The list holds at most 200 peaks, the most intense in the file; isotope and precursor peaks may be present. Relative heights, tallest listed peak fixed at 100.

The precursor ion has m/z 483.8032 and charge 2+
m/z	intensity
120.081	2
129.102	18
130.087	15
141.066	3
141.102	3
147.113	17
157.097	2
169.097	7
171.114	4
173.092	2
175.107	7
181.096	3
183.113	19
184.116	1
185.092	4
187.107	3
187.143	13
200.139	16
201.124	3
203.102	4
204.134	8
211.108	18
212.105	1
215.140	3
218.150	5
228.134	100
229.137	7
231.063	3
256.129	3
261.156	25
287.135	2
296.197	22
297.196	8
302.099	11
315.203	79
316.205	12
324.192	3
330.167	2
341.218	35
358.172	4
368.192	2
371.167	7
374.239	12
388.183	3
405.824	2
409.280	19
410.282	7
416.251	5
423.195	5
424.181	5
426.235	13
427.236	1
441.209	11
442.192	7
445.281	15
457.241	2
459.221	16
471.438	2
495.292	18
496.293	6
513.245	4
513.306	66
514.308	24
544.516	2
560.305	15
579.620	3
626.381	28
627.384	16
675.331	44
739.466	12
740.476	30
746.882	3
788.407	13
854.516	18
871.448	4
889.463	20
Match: LNLLPTPAK
Certainty: high
Modifications: none
Molecular formula: C45H79N11O12
Monoisotopic mass: 965.5910 Da
Intensity explained: 54%
Bonds covered: 7 of 8
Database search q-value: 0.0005
Protein: Dynein axonemal heavy chain 7 (Dhc36C, A0A6H2EJG3)
Protein's organism: Drosophila melanogaster
Observed mass: 965.592 Da
Order not fixed by the main ion series: L1-N2
Explained peaks:
147.113 → y1
218.150 → y2
315.203 → y3
416.251 → y4
513.306 → y5
626.381 → y6
739.466 → y7
228.134 → b2
341.218 → b3
129.102 → y1-H2O
130.087 → y1-NH3
201.124 → y2-NH3
495.292 → y5-H2O
211.108 → b2-NH3
324.192 → b3-NH3
200.139 → a2
141.102 → PA-CO internal
169.097 → PA internal
229.137 → b2 M+1
316.205 → y3 M+1
496.293 → y5-H2O M+1
514.308 → y5 M+1
627.384 → y6 M+1
Looks chimeric with: TTANAVTLDDALGGK (3+), giving b2 203.102, y2 204.134, y3 261.156, y4 374.239, b4 388.183, b5 459.221, y6 560.305, y7 675.331, y9 889.463

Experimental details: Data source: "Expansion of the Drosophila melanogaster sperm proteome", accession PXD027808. Origin (species): Drosophila melanogaster. Sample conditions: strain: w1118; material: sperm from seminal vesicles; time: 7 days old; medium: cornmeal medium. The digest was prepared with trypsin. For these measurements the instrument was Q Exactive.